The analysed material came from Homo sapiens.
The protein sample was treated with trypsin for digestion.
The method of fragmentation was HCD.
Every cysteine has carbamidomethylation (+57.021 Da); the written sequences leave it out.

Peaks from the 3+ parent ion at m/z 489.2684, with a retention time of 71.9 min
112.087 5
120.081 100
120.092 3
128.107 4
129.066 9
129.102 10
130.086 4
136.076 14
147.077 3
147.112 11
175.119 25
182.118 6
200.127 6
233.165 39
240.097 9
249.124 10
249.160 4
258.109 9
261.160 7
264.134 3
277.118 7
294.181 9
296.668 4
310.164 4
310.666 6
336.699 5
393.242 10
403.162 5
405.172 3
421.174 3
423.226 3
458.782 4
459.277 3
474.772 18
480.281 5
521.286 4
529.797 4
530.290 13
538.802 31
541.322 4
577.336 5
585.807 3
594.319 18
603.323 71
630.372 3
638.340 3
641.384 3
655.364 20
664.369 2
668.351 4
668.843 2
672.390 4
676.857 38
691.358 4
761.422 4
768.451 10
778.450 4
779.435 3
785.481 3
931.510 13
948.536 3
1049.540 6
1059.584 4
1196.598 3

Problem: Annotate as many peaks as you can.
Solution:
ion	m/z
y1	175.119
y5	672.390
y5^2+	336.699
y6	785.481
y6^2+	393.242
y7	948.536
y7^2+	474.772
y8^2+	538.802
y9^2+	603.323
y10^2+	676.857
b2	261.160
y4-NH3	541.322
y5-NH3	655.364
y6-NH3	768.451
y7-NH3	931.510
y8-NH3^2+	530.290
y9-H2O^2+	594.319
a2	233.165
internal-EQ-H2O	240.097
internal-FE-CO	249.124
internal-EQ	258.109
internal-FE	277.118
internal-EQY-H2O	403.162
internal-EQY	421.174
R-NH3 immonium	112.087
F immonium	120.081
Y immonium	136.076

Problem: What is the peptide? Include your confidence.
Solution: LFEQYINNLRR (high)

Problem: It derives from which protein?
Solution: Keratin, type II cytoskeletal 5 (KRT5, P13647), residues 218 to 228 (other genes whose proteins hold it: 3).

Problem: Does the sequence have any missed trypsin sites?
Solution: Count: 1. Location: after R10.

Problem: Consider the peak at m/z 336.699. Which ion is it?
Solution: m/z: 336.699 | Ion: y5^2+ | Description: the last 5 residues (NNLRR), charge 2+